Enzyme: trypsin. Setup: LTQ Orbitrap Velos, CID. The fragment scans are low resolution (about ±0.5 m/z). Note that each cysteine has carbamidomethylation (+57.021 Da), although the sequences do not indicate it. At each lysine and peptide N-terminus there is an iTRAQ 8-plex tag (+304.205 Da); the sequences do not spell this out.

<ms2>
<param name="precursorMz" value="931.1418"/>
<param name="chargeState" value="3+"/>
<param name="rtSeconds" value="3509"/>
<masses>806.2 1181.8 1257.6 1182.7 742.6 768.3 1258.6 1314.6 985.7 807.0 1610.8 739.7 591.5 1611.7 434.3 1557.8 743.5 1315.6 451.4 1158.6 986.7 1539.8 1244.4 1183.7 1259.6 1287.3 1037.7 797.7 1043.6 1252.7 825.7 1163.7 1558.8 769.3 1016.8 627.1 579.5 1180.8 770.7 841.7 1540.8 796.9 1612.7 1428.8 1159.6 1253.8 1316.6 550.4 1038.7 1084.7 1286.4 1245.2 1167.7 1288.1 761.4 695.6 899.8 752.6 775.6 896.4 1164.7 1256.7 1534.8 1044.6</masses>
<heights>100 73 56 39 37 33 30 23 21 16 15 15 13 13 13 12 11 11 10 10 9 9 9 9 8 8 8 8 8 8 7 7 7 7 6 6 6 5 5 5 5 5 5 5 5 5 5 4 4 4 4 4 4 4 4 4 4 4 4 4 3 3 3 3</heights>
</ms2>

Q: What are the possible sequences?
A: ESSCFQDVGPQAPVGSVYQK (confidence 0.99)

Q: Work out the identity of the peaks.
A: [(434.3, "b(1)"), (451.4, "y(1)"), (579.5, "y(2)"), (591.5, "y(8)++"), (739.7, "y(11)++"), (742.6, "y(3)"), (743.5, "y(3) M+1"), (761.4, "b(11)-H2O++"), (768.3, "y(12)++ or b(4)"), (770.7, "b(11)++"), (796.9, "b(12)-H2O++"), (806.2, "b(12)++"), (985.7, "y(6)"), (986.7, "y(6) M+1"), (1016.8, "b(17)-H2O++"), (1043.6, "b(6)"), (1044.6, "b(6) M+1"), (1084.7, "y(7)"), (1158.6, "b(7)"), (1159.6, "b(7) M+1"), (1163.7, "y(8)-H2O"), (1181.8, "y(8)"), (1182.7, "y(8) M+1"), (1252.7, "y(9)"), (1253.8, "y(9) M+1"), (1257.6, "b(8)"), (1258.6, "b(8) M+1"), (1314.6, "b(9)"), (1315.6, "b(9) M+1"), (1534.8, "y(12)"), (1539.8, "b(11)"), (1540.8, "b(11) M+1"), (1610.8, "b(12)"), (1611.7, "b(12) M+1")]

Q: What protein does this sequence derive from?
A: Drebrin-like protein (Dbnl, Q9JHL4, Rattus norvegicus), residues 145 to 164.

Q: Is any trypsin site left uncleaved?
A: None present.

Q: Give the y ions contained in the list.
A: y1, y2, y3, y6, y7, y8, y9, y11 and y12.

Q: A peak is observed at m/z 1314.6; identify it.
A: The ion observed at m/z 1314.6 is b(9). It represents the first 9 residues (ESSCFQDVG), charge 1+.